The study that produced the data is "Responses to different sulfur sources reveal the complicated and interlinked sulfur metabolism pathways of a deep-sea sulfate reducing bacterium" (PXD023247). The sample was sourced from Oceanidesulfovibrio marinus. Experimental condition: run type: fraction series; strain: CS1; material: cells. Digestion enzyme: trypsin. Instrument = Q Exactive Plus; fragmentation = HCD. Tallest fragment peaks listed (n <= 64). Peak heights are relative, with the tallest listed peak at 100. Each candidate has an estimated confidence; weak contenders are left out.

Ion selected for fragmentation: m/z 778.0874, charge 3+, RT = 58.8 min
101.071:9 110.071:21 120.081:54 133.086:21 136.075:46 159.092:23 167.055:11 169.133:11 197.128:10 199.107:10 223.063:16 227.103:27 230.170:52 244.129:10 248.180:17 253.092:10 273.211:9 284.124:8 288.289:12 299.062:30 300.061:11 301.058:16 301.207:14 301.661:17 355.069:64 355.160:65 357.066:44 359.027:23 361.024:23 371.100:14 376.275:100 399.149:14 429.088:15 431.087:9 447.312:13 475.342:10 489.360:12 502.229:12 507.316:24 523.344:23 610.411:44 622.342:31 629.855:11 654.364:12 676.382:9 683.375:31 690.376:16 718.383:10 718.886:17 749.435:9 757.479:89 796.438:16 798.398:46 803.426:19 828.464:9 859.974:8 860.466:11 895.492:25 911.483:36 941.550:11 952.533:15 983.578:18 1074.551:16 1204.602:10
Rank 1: [TMT6plex]-APVLFPEQFYLDC[Carbamidomethyl]FK[TMT6plex] - 99%
PTMs: a TMT 6/10/11-plex tag on the N-terminus, carbamidomethylation on C13 and a TMT 6/10/11-plex tag on K15
Elemental formula: C107[13C]8H168N20[15N]2O27S
Cleavages seen: 10 of 14
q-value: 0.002
Residues the ladder does not order: P2-L4, P6-E7, Q8-F9
Marked peaks: {"y1": 376.275, "y2": 523.344, "y3": 683.375, "y4": 798.398, "y5": 911.483, "y6": 1074.551, "b1": 301.207, "b4": 610.411, "b5": 757.479, "b7": 983.578, "a1": 273.211, "int. PEQ": 355.160, "int. FPEQ": 502.229, "immonium Q": 101.071, "immonium F": 120.081, "immonium Y": 136.075, "whole tag": 230.170}